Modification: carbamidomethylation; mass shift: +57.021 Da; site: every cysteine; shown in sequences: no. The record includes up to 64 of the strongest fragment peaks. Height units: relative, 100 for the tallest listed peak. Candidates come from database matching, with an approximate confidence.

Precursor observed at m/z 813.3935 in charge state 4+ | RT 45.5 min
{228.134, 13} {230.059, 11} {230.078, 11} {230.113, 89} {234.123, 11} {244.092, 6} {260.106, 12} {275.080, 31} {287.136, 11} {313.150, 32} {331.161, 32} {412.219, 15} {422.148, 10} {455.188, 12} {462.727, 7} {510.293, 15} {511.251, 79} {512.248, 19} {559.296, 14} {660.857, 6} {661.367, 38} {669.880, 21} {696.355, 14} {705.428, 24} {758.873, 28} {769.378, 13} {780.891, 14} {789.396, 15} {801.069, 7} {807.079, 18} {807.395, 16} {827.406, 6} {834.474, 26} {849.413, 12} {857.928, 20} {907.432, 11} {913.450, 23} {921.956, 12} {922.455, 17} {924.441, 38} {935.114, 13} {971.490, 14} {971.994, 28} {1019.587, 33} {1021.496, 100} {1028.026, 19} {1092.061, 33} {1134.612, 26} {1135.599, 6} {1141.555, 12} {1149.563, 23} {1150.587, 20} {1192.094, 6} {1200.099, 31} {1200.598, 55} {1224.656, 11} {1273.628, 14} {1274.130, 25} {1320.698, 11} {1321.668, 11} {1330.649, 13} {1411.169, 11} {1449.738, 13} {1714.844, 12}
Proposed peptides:
#1 TQTVCNFTDGALVQHQEWDGKESTITRK via the M+1 peak (80%)
#2 TQTVCN[Deamidated]FTDGALVQHQEWDGKESTITRK (10%)
Precursor neutral mass: 3249.545 Da (M+1 peak)
Peaks accounted for, taking the likeliest candidate: y6 705.428, y7 834.474, y9 1019.587, y9++ 510.293, y10 1134.612, y11 1320.698, y11++ 660.857, y12 1449.738, y13++ 789.396, y14 1714.844, y14++ 857.928, y15++ 921.956, y16++ 971.490, y17++ 1028.026, y19++ 1092.061, y20++ 1149.563, y21++ 1200.099, y22++ 1273.628, y22+++ 849.413, y23++ 1330.649, b2 230.113, b3 331.161, y10-NH3++ 559.296, y13-NH3++ 780.891, y15-NH3++ 913.450, y23-H2O++ 1321.668, b3-H2O 313.150, b4-H2O 412.219, int. VQ 228.134, int. DGA 244.092, int. VC 260.106, int. CN 275.080, int. CNF 422.148, y15++ M+1 922.455, y16++ M+1 971.994, y21++ M+1 1200.598, y22++ M+1 1274.130

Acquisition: Sample origin: Homo sapiens. Sample conditions: clinical group: rheumatoid arthritis; material: CD14+ monocytes; method: LC-MS/MS Q Exactive. The protein sample was treated with trypsin for digestion. The fragments were produced by HCD.